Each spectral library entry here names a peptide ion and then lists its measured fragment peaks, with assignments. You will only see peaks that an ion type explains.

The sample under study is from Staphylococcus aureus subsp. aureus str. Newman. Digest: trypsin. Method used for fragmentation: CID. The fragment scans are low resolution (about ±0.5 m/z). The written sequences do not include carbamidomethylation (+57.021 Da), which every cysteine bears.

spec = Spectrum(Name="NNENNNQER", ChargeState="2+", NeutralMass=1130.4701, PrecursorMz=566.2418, mzs=np.array([774.45, 903.52, 660.53, 229.17, 509.45, 358.19, 546.42, 341.14, 775.52, 304.18, 661.41, 904.58, 432.29, 472.28, 547.55, 212.10, 757.51, 940.46, 885.56, 359.07, 340.20]), intensities=np.array([100, 48, 31, 29, 28, 28, 26, 24, 22, 21, 17, 16, 14, 10, 8, 7, 7, 6, 6, 5, 4]), ann=["y6", "y7", "y5", "b2", "y8^2", "b3", "y4", "b3-17", "y6 M+1", "y2", "y5 M+1", "y7 M+1", "y3", "b4", "y4 M+1", "b2-17", "y6-17", "b8-17", "y7-18", "b3 M+1", "b3-18"])
Reliability: very high

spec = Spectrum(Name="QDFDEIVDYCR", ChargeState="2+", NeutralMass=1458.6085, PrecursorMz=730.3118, mzs=np.array([721.28, 712.39, 613.31, 825.49, 498.31, 618.26, 954.55, 1216.60, 1069.63, 489.17, 962.54, 488.22, 713.47, 635.43, 847.44, 830.43, 335.20, 748.43, 936.46, 391.16, 695.37]), intensities=np.array([100, 68, 39, 26, 19, 16, 11, 9, 8, 8, 6, 6, 6, 5, 5, 4, 4, 3, 3, 3, 2]), ann=["prec-18^2", "y5", "y4", "y6", "y3", "b5-17", "y7", "y9", "y8", "b4-17", "b8", "b4-18", "y5 M+1", "b5", "b7", "b7-17", "y2", "b6", "y7-18", "b3", "y5-17"])
Reliability: very high